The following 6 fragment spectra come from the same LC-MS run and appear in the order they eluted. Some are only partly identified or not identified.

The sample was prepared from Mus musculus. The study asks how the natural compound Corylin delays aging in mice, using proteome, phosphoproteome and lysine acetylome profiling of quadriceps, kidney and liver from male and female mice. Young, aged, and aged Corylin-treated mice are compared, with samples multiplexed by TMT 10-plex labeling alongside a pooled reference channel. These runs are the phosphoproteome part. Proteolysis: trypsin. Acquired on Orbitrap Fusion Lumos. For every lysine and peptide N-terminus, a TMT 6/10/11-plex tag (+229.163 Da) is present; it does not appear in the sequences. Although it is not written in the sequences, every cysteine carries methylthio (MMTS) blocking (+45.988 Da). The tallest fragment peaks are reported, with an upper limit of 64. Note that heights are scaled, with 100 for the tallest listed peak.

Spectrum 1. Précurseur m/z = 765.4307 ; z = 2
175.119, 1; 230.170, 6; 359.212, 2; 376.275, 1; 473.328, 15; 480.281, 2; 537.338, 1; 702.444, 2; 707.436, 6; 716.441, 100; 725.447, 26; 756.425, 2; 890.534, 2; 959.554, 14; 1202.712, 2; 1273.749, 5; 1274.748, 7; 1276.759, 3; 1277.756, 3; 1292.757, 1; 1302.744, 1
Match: ESSKS[Phospho]PK
Estimated confidence: 98%
Theoretical neutral mass: 1528.8471 Da
Explained intensity: 72%
Protein match: Rho guanine nucleotide exchange factor 6 (Arhgef6, Q8K4I3)
Residues: 617-623
Measured neutral mass: 1528.847 Da
Ions assigned: 376.275: y(1) | 473.328: y(2) | 359.212: b(1) | 890.534: b(4) | 537.338: y(6)-H3PO4++ | 959.554: b(5)-H3PO4 | 480.281: b(5)-H3PO4++ | 716.441: p-H3PO4++ | 756.425: p-H2O++ | 230.170: whole tag

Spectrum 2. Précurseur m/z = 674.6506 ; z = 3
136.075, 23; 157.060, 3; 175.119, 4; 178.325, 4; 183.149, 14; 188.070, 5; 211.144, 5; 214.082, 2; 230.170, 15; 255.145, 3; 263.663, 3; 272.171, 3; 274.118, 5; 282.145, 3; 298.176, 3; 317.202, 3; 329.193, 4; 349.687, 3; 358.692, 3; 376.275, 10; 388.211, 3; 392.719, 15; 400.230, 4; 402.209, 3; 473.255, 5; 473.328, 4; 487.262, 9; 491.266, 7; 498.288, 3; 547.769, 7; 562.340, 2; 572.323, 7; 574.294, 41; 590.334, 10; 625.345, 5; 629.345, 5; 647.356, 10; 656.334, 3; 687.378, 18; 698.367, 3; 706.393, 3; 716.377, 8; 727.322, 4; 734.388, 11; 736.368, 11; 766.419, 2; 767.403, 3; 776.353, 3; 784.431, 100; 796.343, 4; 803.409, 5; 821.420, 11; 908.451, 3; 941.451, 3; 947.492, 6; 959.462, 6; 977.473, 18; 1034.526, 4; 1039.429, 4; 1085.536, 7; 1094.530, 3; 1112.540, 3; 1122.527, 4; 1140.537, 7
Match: SSSVGSSSS[Phospho]YPISSAGPR
Estimated confidence: 35%
Not ruled out: SSSVGSSS[Phospho]SYPISSAGPR (prob. 30%); SSSVGS[Phospho]SSSYPISSAGPR (prob. 20%); SSSVGSS[Phospho]SSYPISSAGPR (prob. 15%)
Protein match: Plectin (Plec, Q9QXS1)
Residues: 4391-4408
Measured neutral mass: 2020.930 Da
Ions assigned (top candidate): 175.119: y(1) | 272.171: y(2) | 329.193: y(3) | 400.230: y(4) | 487.262: y(5) | 574.294: y(6) | 687.378: y(7) | 784.431: y(8) | 392.719: y(8)++ | 947.492: y(9) | 317.202: b(1) | 491.266: b(3) | 590.334: b(4) | 647.356: b(5) | 734.388: b(6) | 821.420: b(7) | 908.451: b(8) | 255.145: y(2)-NH3 | 766.419: y(8)-H2O | 767.403: y(8)-NH3 | 473.255: b(3)-H2O | 572.323: b(4)-H2O | 629.345: b(5)-H2O | 716.377: b(6)-H2O | 803.409: b(7)-H2O | 977.473: b(9)-H3PO4 | 1140.537: b(10)-H3PO4 | 562.340: a(4) | 706.393: a(6) | 183.149: int PI-CO | 211.144: int PI | 298.176: int PIS | 136.075: Imm-Y | 230.170: whole tag

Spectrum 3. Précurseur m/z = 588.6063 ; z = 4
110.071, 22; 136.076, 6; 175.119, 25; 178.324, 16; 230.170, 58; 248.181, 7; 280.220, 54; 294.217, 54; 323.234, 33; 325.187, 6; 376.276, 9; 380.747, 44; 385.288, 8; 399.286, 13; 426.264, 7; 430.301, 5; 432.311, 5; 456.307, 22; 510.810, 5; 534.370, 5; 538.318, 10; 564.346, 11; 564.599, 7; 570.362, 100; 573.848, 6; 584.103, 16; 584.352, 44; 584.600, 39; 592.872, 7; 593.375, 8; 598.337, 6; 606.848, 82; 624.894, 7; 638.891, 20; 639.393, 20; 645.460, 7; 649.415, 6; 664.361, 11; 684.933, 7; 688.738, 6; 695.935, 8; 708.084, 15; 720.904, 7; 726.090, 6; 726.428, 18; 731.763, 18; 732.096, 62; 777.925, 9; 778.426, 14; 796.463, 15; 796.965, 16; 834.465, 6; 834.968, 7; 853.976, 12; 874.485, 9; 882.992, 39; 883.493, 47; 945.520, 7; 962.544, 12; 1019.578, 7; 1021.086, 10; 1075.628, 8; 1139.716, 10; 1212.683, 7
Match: KPLNIDHLSDDKLR
Estimated confidence: 99%
Theoretical neutral mass: 2350.3941 Da
Explained intensity: 75%
Protein match: Troponin T, fast skeletal muscle (Tnnt3, Q9QZ47)
Residues: 198-211
Measured neutral mass: 2350.396 Da
Ions assigned: 175.119: y(1) | 645.460: y(3) | 323.234: y(3)++ | 380.747: y(4)++ | 962.544: y(6) | 1075.628: y(7) | 538.318: y(7)++ | 1212.683: y(8) | 606.848: y(8)++ | 664.361: y(9)++ | 720.904: y(10)++ | 777.925: y(11)++ | 834.465: y(12)++ | 882.992: y(13)++ | 294.217: b(1)++ | 399.286: b(3)++ | 456.307: b(4)++ | 1139.716: b(6) | 570.362: b(6)++ | 638.891: b(7)++ | 426.264: b(7)+++ | 796.463: b(10)++ | 853.976: b(11)++ | 688.738: b(12)+++ | 726.428: b(13)+++ | 945.520: y(6)-NH3 | 598.337: y(8)-NH3++ | 874.485: y(13)-NH3++ | 584.103: p-H2O++++ | 584.352: p-NH3++++ | 325.187: int PLN | 110.071: Imm-H | 230.170: whole tag | 584.600: p-NH3++++ iso1 | 639.393: b(7)++ iso1 | 778.426: y(11)++ iso1 | 796.965: b(10)++ iso1 | 834.968: y(12)++ iso1 | 883.493: y(13)++ iso1

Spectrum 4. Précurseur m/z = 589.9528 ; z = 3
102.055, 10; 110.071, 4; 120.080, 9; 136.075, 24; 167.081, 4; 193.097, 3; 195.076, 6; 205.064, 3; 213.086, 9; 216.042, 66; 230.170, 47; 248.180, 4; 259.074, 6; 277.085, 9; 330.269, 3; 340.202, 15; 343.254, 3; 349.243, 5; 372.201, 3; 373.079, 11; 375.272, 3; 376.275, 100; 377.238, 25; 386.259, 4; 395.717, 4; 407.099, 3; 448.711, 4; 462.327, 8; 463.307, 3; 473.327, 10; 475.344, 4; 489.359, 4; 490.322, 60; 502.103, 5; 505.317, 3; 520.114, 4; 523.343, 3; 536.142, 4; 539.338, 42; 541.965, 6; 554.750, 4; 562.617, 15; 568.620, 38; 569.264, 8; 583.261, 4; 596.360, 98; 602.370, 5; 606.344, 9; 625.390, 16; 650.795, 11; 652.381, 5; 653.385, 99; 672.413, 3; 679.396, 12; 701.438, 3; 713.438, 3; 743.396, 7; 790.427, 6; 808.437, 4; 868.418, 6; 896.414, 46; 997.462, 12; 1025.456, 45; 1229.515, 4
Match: FLYY[Phospho]EM[Oxidation]GYK
Estimated confidence: 99%
Theoretical neutral mass: 1766.8396 Da
Explained intensity: 84%
Protein match: Glycerol-3-phosphate dehydrogenase, mitochondrial (Gpd2, Q64521)
Residues: 598-606
Measured neutral mass: 1766.837 Da
Ions assigned: 376.275: y(1) | 539.338: y(2) | 596.360: y(3) | 743.396: y(4) | 372.201: y(4)++ | 377.238: b(1) | 490.322: b(2) | 653.385: b(3) | 896.414: b(4) | 1025.456: b(5) | 1229.515: b(7) | 679.396: y(4)-CH4SO | 340.202: y(4)-CH4SO++ | 808.437: y(5)-CH4SO | 349.243: a(1) | 462.327: a(2) | 625.390: a(3) | 868.418: a(4) | 997.462: a(5) | 568.620: p-CH4SO+++ | 205.064: int M[Oxidation]G | 259.074: int EM[Oxidation]-H2O | 277.085: int EM[Oxidation] | 373.079: int Y[Phospho]E | 407.099: int YY[Phospho] | 502.103: int Y[Phospho]EM[Oxidation]-H2O | 520.114: int Y[Phospho]EM[Oxidation] | 536.142: int YY[Phospho]E | 102.055: Imm-E | 120.080: Imm-F | 136.075: Imm-Y | 216.042: Imm-Y(ph) | 230.170: whole tag

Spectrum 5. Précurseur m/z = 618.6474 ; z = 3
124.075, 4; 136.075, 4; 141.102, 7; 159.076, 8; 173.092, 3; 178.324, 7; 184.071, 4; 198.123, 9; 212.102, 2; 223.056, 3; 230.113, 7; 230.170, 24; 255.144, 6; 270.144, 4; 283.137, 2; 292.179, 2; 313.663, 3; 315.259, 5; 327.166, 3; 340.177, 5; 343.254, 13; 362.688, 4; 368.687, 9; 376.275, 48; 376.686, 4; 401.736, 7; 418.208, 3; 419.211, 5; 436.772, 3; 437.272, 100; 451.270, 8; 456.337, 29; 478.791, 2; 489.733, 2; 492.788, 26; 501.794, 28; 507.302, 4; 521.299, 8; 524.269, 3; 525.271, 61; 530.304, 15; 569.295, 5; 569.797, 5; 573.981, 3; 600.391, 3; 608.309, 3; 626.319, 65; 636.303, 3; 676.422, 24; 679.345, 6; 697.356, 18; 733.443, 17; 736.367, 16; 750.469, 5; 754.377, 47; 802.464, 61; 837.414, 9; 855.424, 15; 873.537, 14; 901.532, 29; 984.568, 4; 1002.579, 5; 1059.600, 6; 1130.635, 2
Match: IIYGGS[Phospho]VTGATCK
Estimated confidence: 99%
Theoretical neutral mass: 1852.9234 Da
Explained intensity: 64%
Protein match: Triosephosphate isomerase (Tpi1, P17751)
Residues: 207-219
Measured neutral mass: 1852.920 Da
Ions assigned: 376.275: y(1) | 525.271: y(2) | 626.319: y(3) | 313.663: y(3)++ | 697.356: y(4) | 754.377: y(5) | 855.424: y(6) | 343.254: b(1) | 456.337: b(2) | 676.422: b(4) | 733.443: b(5) | 608.309: y(3)-H2O | 679.345: y(4)-H2O | 340.177: y(4)-H2O++ | 736.367: y(5)-H2O | 368.687: y(5)-H2O++ | 837.414: y(6)-H2O | 419.211: y(6)-H2O++ | 802.464: b(6)-H3PO4 | 901.532: b(7)-H3PO4 | 1002.579: b(8)-H3PO4 | 1059.600: b(9)-H3PO4 | 1130.635: b(10)-H3PO4 | 315.259: a(1) | 159.076: int TG | 173.092: int AT | 212.102: int TGA-H2O | 230.113: int TGA | 136.075: Imm-Y | 230.170: whole tag

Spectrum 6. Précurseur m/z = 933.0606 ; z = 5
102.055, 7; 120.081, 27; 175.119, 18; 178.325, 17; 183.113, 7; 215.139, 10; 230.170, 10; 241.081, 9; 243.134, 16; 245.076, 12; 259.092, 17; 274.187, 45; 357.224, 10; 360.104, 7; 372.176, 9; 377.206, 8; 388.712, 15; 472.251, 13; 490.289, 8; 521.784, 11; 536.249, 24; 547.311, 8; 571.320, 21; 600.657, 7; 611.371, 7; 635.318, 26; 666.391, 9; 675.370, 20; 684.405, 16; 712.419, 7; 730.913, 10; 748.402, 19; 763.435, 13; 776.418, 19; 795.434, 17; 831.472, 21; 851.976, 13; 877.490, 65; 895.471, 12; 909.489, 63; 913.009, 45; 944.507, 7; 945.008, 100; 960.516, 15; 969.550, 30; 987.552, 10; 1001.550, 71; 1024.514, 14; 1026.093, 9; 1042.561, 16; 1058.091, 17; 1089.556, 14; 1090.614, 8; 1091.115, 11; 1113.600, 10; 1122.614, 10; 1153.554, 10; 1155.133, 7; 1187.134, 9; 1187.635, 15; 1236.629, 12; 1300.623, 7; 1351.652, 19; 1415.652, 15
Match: M[Oxidation]LGQTPTKEELDAIIEEVDEDGSGTIDFEEFLVMMVR
Estimated confidence: 99%
Theoretical neutral mass: 4660.2892 Da
Explained intensity: 53%
Protein match: Troponin C, skeletal muscle (Tnnc2, P20801)
Residues: 46-82
Measured neutral mass: 4660.267 Da
Ions assigned: 175.119: y(1) | 274.187: y(2) | 377.206: b(1) | 490.289: b(2) | 547.311: b(3) | 675.370: b(4) | 776.418: b(5) | 666.391: b(8)++ | 730.913: b(9)++ | 795.434: b(10)++ | 851.976: b(11)++ | 909.489: b(12)++ | 945.008: b(13)++ | 1001.550: b(14)++ | 1058.091: b(15)++ | 1122.614: b(16)++ | 1187.134: b(17)++ | 611.371: b(4)-CH4SO | 712.419: b(5)-CH4SO | 1113.600: b(16)-H2O++ | 215.139: int TI | 241.081: int EE-H2O | 243.134: int EL | 245.076: int DE | 259.092: int EE | 360.104: int DED | 372.176: int EEL | 102.055: Imm-E | 120.081: Imm-F | 230.170: whole tag | 1187.635: b(17)++ iso1